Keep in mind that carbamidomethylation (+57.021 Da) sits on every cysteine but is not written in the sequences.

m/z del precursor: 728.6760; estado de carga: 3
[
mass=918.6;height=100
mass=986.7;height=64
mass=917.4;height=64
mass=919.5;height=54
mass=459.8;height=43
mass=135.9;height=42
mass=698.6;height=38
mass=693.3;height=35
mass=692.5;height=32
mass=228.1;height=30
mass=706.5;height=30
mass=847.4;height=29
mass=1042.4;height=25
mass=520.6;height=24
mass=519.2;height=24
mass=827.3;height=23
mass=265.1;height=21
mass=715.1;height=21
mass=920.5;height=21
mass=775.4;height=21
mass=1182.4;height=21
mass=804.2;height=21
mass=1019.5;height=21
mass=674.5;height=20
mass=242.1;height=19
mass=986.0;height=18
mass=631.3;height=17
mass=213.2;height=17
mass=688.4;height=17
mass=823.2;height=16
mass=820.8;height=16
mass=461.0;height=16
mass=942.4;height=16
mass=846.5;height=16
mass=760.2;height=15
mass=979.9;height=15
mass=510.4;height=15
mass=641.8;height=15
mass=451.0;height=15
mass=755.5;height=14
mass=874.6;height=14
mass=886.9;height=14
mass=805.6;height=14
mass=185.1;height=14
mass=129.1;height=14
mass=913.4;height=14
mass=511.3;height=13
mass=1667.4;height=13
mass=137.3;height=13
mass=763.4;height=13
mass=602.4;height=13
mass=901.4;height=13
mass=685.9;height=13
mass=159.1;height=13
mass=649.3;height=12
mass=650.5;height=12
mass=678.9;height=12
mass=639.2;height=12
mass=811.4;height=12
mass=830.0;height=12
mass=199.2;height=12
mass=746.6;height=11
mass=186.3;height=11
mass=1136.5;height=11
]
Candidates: {"ILQEYQVQYTPQGDSDN[Deamidated]GK": "85%", "anything else": "15%"}
Matched intensity: 32% | Bonds covered: 7 of 18 | Protein: Glutaminase kidney isoform, mitochondrial (GLS, O94925) | Protein positions: 638-656 | Measured neutral mass: 2183.006 Da | Order not shown by the fragments: Q3-Q6, P11-Q12, G13-K19
Explained peaks: 129.1 [y1-H2O+] | 135.9 [Y immonium] | 199.2 [a2+] | 459.8 [y9++] | 510.4 [y10++] | 693.3 [y7+] | 746.6 [b12++] | 775.4 [b6+] | 846.5 [a7+] | 874.6 [b7+] | 901.4 [y9-NH3+] | 918.6 [y9+] | 919.5 [y9+ M+1] | 979.9 [y17++] | 1019.5 [y10+] | 1182.4 [y11+]

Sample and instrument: Species sampled: Homo sapiens. Protease for the digest: trypsin. Spectra from Orbitrap Eclipse, fragmentation method HCD. Fragment masses are of low resolution, good to about 0.5 m/z.